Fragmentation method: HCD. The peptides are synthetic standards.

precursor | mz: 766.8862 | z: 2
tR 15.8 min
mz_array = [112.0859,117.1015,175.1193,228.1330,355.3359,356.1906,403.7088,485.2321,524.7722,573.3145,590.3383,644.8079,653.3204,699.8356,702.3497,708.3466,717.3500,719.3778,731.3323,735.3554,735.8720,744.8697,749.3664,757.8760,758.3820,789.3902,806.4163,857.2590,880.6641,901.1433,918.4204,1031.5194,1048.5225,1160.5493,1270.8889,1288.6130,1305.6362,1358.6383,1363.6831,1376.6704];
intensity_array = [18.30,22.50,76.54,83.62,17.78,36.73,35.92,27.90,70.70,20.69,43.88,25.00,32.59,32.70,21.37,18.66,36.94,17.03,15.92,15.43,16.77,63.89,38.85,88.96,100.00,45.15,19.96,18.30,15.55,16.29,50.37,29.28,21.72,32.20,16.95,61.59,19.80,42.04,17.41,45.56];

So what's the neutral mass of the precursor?
Using (m/z − 1.00728) × 2, the mass is 1531.758 Da.

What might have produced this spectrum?
VQQELESEGTTRR
ID confidence: 99%

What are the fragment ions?
112.0859 immonium R-17 | 175.1193 y1 | 228.1330 b2 | 356.1906 b3 | 403.7088 y7^2 | 485.2321 b4 | 524.7722 y9^2 | 573.3145 y5-17 | 590.3383 y5 | 644.8079 y11-17^2 | 653.3204 y11^2 | 702.3497 y6-17 | 708.3466 y12-18^2 | 717.3500 y12^2 | 719.3778 y6 | 757.8760 parent-18^2 | 758.3820 parent-17^2 | 789.3902 y7-17 | 806.4163 y7 | 918.4204 y8-17 | 1031.5194 y9-17 | 1048.5225 y9 | 1160.5493 y10-17 | 1288.6130 y11-17 | 1305.6362 y11 | 1358.6383 b12

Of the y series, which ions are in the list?
y1, y5, y6, y7, y9, y11 and y12.